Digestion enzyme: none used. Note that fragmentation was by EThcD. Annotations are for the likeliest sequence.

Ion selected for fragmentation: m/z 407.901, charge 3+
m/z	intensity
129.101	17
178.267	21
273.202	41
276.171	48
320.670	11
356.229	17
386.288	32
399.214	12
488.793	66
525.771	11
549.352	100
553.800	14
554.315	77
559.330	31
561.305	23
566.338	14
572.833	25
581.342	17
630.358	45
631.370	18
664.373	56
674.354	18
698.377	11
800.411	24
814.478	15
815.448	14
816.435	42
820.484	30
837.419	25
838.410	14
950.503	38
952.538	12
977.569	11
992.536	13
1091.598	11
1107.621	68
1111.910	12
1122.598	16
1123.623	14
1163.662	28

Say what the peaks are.
559.330 z4, 674.354 z5, 837.419 z6, 950.503 z7, 553.800 z8²⁺, 273.202 c2, 386.288 c3, 549.352 c4, 664.373 c5, 820.484 c6, 488.793 c7²⁺, 1107.621 c8, 554.315 c8²⁺

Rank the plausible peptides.
1. VRIYDRRML	99%

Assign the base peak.
The ion c4 gives the peak at m/z 549.352; it corresponds to the first 4 residues (VRIY), charge 1+.

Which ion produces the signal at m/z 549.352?
The ion at m/z 549.352 is c4, corresponding to the first 4 residues (VRIY), charge 1+.